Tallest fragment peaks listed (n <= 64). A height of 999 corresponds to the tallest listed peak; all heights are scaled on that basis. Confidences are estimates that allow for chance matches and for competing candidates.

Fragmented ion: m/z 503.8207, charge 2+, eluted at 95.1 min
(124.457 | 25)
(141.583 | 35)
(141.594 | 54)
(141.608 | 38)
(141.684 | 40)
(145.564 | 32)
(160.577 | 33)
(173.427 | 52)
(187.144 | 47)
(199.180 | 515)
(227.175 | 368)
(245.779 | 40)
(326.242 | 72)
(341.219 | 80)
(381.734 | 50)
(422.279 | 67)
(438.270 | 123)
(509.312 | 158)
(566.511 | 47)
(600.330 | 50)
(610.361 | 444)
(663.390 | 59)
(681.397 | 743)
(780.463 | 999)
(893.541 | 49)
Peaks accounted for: y4 (422.279), y5 +S (509.312), y6 +T (610.361), y7 +A (681.397), y8 +V (780.463), y9 +L (893.541), b2 +LL (227.175), b3 +V (326.242), y7-H2O (663.390), y8-H2O^2+ (381.734), y9-H2O^2+ (438.270), a2 (199.180)
Top hit: LLVATSVAAR[Label:13C(6)], near certain
Precursor mass error: -1.0 ppm
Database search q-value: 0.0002
Protein match: Probable ATP-dependent RNA helicase DDX46 (DDX46, Q7L014)
Residues: 672-681
Precursor neutral mass: 1005.627 Da
Residues whose order the peaks leave open: V7-R10

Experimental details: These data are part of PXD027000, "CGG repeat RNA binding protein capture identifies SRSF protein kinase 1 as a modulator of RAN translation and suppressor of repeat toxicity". The origin of the sample is Homo sapiens. The sample: strain: HEK293T; material: cells; extract: FLAG pull-down of PP7-tagged RNA. For digestion, trypsin was used. Precursors were fragmented using HCD; instrument: Orbitrap Fusion.